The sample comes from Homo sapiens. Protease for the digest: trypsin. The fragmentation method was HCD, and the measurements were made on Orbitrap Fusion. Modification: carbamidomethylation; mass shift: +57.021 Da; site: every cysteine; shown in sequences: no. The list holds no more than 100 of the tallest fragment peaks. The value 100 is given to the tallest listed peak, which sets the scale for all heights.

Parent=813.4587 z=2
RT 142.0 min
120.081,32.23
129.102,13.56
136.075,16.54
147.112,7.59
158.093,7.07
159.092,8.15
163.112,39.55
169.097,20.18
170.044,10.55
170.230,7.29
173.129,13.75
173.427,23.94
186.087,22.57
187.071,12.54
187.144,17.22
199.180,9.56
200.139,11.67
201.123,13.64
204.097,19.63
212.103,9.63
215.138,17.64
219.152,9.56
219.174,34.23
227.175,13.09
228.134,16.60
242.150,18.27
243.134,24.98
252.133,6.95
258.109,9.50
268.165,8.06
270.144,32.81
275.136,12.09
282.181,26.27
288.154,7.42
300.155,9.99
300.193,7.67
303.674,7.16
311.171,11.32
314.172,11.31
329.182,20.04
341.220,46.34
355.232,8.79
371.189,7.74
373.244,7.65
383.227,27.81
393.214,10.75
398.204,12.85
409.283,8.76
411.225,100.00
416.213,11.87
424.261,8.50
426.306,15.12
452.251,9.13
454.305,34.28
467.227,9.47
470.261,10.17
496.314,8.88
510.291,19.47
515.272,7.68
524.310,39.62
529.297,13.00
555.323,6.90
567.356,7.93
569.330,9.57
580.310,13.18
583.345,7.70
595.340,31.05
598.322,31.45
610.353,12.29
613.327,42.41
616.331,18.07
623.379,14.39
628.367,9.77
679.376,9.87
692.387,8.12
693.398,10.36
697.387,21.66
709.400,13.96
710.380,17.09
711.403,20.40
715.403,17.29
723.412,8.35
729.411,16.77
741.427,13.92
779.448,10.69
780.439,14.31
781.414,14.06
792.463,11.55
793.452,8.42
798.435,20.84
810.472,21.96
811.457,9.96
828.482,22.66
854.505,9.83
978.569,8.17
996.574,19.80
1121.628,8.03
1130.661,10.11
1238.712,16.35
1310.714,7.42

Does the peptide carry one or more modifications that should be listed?
No modification to report.

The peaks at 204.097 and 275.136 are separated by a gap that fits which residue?
The difference is 71.039, which corresponds to alanine (A), residue mass 71.037.

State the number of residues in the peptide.
Length: 16 residues.

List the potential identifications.
1. ISSIQSIVPALEIANA (confidence 0.99)

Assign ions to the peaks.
[(173.129, "a2"), (186.087, "y2-H2O"), (187.071, "y2-NH3"), (201.123, "b2"), (204.097, "y2"), (258.109, "y3-NH3"), (268.165, "internal VPA"), (270.144, "b3-H2O"), (275.136, "y3"), (282.181, "internal PAL"), (288.154, "b3"), (300.193, "internal SIV"), (311.171, "internal SIQ-H2O"), (314.172, "internal ALE"), (329.182, "internal SIQ"), (371.189, "y4-NH3"), (383.227, "b4-H2O"), (411.225, "internal PALE"), (416.213, "internal SSIQ"), (524.310, "internal PALEI"), (529.297, "b5"), (595.340, "internal PALEIA"), (598.322, "b6-H2O"), (613.327, "y6-NH3"), (616.331, "b6"), (711.403, "b7-H2O"), (729.411, "b7"), (781.414, "y8-NH3"), (798.435, "y8"), (810.472, "b8-H2O"), (811.457, "b8-NH3"), (828.482, "b8"), (978.569, "b10-H2O"), (996.574, "b10"), (1238.712, "b12")]

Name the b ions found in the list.
b2, b3, b5, b6, b7, b8, b10 and b12.

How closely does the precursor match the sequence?
Error in ppm: -0.5 (calculated m/z 813.4591).